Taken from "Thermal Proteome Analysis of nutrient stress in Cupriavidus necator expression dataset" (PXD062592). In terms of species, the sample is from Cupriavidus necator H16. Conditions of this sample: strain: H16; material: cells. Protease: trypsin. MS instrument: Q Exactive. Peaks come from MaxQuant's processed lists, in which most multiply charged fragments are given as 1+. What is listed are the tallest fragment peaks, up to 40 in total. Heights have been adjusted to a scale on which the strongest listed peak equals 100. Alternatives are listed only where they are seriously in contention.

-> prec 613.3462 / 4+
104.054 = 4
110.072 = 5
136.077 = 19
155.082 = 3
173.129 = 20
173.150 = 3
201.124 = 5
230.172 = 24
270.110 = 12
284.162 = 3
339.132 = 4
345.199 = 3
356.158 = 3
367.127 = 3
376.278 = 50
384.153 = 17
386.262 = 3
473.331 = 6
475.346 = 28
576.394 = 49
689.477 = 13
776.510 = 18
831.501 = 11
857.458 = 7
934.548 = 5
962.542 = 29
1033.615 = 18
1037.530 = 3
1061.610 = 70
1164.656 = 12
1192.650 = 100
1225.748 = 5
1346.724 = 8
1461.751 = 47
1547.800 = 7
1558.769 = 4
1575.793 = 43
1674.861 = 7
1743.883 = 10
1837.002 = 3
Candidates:
  (tmt)-DK(tmt)EMVMPGDNVSITVK(tmt) (confident, 99%)
Matched intensity: 90% | Backbone bonds with an ion: 13 of 15 | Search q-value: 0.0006 | Protein: Elongation factor Tu (tuf1, Q0K5Z9) | Location: 349-364 | Species: Cupriavidus necator | Measured neutral mass: 2449.356 Da
Peak labels: 1192.650 [b6] | 1061.610 [b5] | 376.278 [y1] | 576.394 [y3] | 1461.751 [b9] | 1575.793 [b10] | 962.542 [b4] | 475.346 [y2] | 230.172 [intact tag] | 173.129 [internal SI-CO] | 776.510 [y5] | 1033.615 [a5] | 384.153 [internal PGDN] | 689.477 [y4] | 1164.656 [a6] | 270.110 [internal PGD] | 831.501 [b3] | 1743.883 [b12-H2O] | 1346.724 [b8] | 1674.861 [b11] | 1547.800 [a10] | 934.548 [a4] | 201.124 [internal SI] | 104.054 [immonium M] | 1558.769 [b10-NH3] | 155.082 [internal PG] | 345.199 [b1]